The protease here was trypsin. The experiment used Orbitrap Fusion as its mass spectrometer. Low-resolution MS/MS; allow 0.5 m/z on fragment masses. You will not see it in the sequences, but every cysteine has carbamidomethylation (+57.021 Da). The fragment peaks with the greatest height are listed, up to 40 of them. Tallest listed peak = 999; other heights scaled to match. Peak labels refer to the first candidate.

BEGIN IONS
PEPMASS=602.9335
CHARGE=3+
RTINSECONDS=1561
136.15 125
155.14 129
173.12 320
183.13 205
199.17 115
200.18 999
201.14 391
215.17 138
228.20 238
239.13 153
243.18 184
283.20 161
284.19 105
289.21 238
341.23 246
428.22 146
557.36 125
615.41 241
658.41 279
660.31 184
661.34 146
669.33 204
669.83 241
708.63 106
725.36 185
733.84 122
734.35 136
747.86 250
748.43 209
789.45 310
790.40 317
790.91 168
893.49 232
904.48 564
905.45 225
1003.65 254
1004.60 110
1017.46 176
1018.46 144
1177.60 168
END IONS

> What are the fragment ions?
341.23 = y3 +HGK, 428.22 = y4 +S, 557.36 = y5 +E, 658.41 = y6 +T, 789.45 = y7 +M, 904.48 = y8 +D, 1017.46 = y9 +L, 1177.60 = y10 +C, 669.33 = y11^2+ +C, 228.20 = b2 +NI, 660.31 = y11-H2O^2+, 200.18 = a2, 733.84 = y12^2+ or b12^2+, 790.40 = b6 or y13^2+, 905.45 = y8 iso1

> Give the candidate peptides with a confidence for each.
NILECCLDMTESHGK
Confidence: confident
Other candidates: none in contention